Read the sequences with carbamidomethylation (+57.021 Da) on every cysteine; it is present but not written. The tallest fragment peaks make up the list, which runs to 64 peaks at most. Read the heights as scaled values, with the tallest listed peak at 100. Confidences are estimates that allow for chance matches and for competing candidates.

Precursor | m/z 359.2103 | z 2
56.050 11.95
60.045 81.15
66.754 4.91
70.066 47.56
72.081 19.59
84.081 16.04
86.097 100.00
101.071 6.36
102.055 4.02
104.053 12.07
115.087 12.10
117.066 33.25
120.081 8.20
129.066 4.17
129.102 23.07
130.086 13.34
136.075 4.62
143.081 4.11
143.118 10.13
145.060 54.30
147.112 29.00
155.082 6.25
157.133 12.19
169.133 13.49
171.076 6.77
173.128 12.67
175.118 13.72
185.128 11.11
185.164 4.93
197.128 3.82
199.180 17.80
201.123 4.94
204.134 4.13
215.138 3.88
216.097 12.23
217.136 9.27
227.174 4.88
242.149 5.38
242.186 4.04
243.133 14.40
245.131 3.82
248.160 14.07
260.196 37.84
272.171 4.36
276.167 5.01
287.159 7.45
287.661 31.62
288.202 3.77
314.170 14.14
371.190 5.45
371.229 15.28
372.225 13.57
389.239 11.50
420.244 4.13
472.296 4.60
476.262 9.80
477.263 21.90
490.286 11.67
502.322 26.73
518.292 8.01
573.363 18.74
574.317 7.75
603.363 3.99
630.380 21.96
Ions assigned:
147.112,y1+
260.196,y2+
389.239,y3+
502.322,y4+
573.363,y5+
630.380,y6+
145.060,b2+
216.097,b3+
129.102,y1-H2O+
130.086,y1-NH3+
242.186,y2-H2O+
371.229,y3-H2O+
60.045,a1+
117.066,a2+
101.071,internal-GA-CO
129.066,internal-GA
157.133,internal-AL-CO
185.128,internal-AL
215.138,internal-LE-CO
242.149,internal-GAL
243.133,internal-LE
314.170,internal-ALE
371.190,internal-GALE
84.081,immonium K-NH3
86.097,immonium L/I
102.055,immonium E
Leading candidate: SGALELK
Match probability: 0.99
Monoisotopic mass: 716.4069 Da
Precursor mass error: -1.1 ppm
Share of listed intensity explained: 60%
Protein: Obg-like ATPase 1 (Ola1, Q9CZ30)
Residues: 264-270
Cleavage: one end was not made by the enzyme
Residues the ladder does not order: none

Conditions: The sample comes from Mus musculus. Sample details: material: whole brain; genotype: wild type (Grb2 fl/fl control). The digestion used trypsin. The instrument was Q Exactive Plus, and the fragmentation method was HCD.